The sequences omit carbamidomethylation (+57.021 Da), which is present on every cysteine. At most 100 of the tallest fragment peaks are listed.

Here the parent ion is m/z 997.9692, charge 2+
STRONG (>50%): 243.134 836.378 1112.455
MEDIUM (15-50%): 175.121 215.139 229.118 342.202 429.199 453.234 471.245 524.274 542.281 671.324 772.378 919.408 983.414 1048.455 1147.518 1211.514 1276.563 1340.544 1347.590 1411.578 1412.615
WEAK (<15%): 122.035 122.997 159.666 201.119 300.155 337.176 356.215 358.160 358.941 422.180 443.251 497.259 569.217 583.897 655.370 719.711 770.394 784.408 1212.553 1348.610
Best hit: LELDLAEVEM[+15.9949]PGLM[+15.9949]SCR
Est. probability: 0.99
Alternative assignments: none in contention
Modifications: oxidation on M10 and oxidation on M14
Formula: C82H139N21O30S3
Monoisotopic mass: 1993.9159 Da
Intensity explained: 77%
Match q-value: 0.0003
Neutral mass: 1993.924 Da
Residues whose order the peaks leave open: L1-E2, P11-L13, S15-C16
Fragment ions: y1 = 175.121, a2 = 215.139, int(LD) = 229.118, b2 = 243.134, int(DLA) = 300.155, int(LDL) = 342.202, b3 = 356.215, int(ELD) = 358.160, y3 = 422.180, int(DLAE) = 429.199, a4 = 443.251, b4-H2O = 453.234, b4 = 471.245, y4 = 569.217, b6 = 655.370, y7-CH4SO = 772.378, b7 = 784.408, y7 = 836.378, y8-CH4SO = 919.408, y8 = 983.414, y9-CH4SO = 1048.455, y9 = 1112.455, y10-CH4SO = 1147.518, y10 = 1211.514, y11-CH4SO = 1276.563, y11 = 1340.544, y12 = 1411.578

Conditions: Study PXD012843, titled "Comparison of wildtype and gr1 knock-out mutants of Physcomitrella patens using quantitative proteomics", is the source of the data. The analysed material came from Physcomitrium patens. The proteins were cleaved with trypsin. Fragmentation: HCD; instrument: Q Exactive.